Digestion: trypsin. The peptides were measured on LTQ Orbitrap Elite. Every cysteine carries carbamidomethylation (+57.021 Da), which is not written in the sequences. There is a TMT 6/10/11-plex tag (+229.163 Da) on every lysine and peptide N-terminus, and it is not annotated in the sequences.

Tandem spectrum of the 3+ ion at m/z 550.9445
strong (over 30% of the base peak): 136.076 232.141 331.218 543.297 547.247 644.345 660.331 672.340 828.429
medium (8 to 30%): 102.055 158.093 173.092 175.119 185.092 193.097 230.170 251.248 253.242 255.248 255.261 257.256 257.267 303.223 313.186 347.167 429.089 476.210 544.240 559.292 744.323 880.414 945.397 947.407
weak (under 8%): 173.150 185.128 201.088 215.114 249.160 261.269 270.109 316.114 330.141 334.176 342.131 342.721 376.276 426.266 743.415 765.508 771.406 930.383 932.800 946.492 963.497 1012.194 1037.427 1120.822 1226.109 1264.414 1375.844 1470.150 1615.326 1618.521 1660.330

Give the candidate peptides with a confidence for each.
TPDEVGYIAEDGR
How sure: confident, 99%
Runners-up: none close

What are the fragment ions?
y1 = 175.119, y2 = 232.141, y3 = 347.167, y4 = 476.210, y5 = 547.247, y6 = 660.331, y8 = 880.414, b1 = 331.218, b3 = 543.297, b4 = 672.340, b5 = 771.406, b6 = 828.429, y1-NH3 = 158.093, y2-NH3 = 215.114, y3-NH3 = 330.141, a1 = 303.223, a4 = 644.345, a5 = 743.415, internal-AE-CO = 173.092, internal-IA = 185.128, internal-AE = 201.088, internal-AED = 316.114, internal-GYI = 334.176, internal-PDE = 342.131, imm. E = 102.055, imm. Y = 136.076, whole tag = 230.170

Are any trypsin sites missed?
Zero missed sites.

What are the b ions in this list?
b1, b3, b4, b5 and b6.